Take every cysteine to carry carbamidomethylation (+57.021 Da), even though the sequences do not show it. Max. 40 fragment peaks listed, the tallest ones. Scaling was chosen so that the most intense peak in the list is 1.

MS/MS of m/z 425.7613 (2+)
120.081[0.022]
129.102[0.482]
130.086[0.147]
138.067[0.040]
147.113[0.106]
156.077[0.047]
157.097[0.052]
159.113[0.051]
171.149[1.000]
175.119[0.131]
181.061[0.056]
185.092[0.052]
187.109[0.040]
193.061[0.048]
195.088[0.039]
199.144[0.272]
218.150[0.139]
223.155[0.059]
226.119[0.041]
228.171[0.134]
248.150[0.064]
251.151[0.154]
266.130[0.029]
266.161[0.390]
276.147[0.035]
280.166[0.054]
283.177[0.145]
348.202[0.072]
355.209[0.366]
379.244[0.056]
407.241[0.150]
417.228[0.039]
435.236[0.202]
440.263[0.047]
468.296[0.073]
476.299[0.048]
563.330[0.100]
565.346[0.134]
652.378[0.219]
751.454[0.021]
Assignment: VVSPLHKA, firm
Elemental formula: C39H67N11O10; Monoisotopic mass: 849.5072 Da; Mass error: +1.0 ppm; Bond coverage: 6 of 7; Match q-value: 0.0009; Measured neutral mass: 849.508 Da; Stretches of unproven order: K7-A8
Fragment annotation:
* 157.097 = int. SP-CO
* 159.113 = int. VS-CO
* 171.149 = a2
* 185.092 = int. SP
* 187.109 = int. VS
* 199.144 = b2
* 218.150 = y2
* 223.155 = int. LH-CO
* 251.151 = int. LH
* 266.161 = int. HK
* 283.177 = y5++
* 348.202 = int. PLH
* 355.209 = y3
* 379.244 = int. LHK
* 435.236 = int. SPLH
* 468.296 = y4
* 476.299 = int. PLHK
* 565.346 = y5
* 652.378 = y6
* 751.454 = y7

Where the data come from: The peptides result from digestion with trypsin. Instrument and fragmentation method: Q Exactive, HCD.